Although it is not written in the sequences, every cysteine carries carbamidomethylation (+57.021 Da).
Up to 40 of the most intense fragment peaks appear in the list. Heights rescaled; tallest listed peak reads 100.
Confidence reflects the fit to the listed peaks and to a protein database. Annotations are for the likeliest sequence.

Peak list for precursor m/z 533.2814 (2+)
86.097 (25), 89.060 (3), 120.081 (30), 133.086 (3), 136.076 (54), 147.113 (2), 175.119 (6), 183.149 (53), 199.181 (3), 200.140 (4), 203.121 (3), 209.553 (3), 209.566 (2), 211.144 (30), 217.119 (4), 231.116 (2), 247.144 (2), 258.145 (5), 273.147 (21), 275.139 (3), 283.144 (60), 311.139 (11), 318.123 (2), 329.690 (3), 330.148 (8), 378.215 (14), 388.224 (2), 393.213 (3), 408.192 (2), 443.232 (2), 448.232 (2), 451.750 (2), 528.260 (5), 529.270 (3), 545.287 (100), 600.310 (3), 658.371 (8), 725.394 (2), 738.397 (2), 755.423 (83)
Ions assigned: 175.119 [y(1) +R]; 448.232 [y(3) +IC]; 545.287 [y(4) +P]; 273.147 [y(4)++]; 658.371 [y(5) +L]; 329.690 [y(5)++]; 755.423 [y(6) +P]; 378.215 [y(6)++]; 451.750 [y(7)++ +F]; 311.139 [b(2) +YF]; 408.192 [b(3) +P]; 318.123 [y(2)-NH3]; 528.260 [y(4)-NH3]; 738.397 [y(6)-NH3]; 443.232 [y(7)-NH3++]; 283.144 [a(2)]; 183.149 [int. PL-CO]; 211.144 [int. PL]; 86.097 [Imm-L/I]; 120.081 [Imm-F]; 136.076 [Imm-Y]
Candidate sequences: {"YFPLPICR": 0.99}
Modified residues: only the fixed ones
Elemental formula: C51H76N12O11S
Precursor error: +0.5 ppm
Bonds covered: 6 of 7
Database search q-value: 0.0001
Source protein: General secretion pathway protein E (gspE, Q55799)
Location: 102-109
Measured neutral mass: 1064.548 Da
Residues whose order the peaks leave open: I6-C7

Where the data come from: Sample species: Synechocystis sp. PCC 6803 substr. GT-I. The study asks why oscillating transcription under day-night cycles does not translate into oscillating protein levels in cyanobacteria. Synechocystis sp. PCC 6803 was grown in a turbidostat photobioreactor under an artificial sinusoidal day-night light regime and sampled at five diurnal time points in duplicate. The runs are the shotgun proteomics layer of a transcriptome, translatome and proteome comparison. Sample details: strain: PCC 6803 substrain GT-I; material: cells; medium: BG-11; setting: turbidostat photobioreactor, artificial day-night light regime, 7% CO2. The proteins were cleaved with trypsin. Fragment spectra were generated by HCD and measured on Q Exactive HF.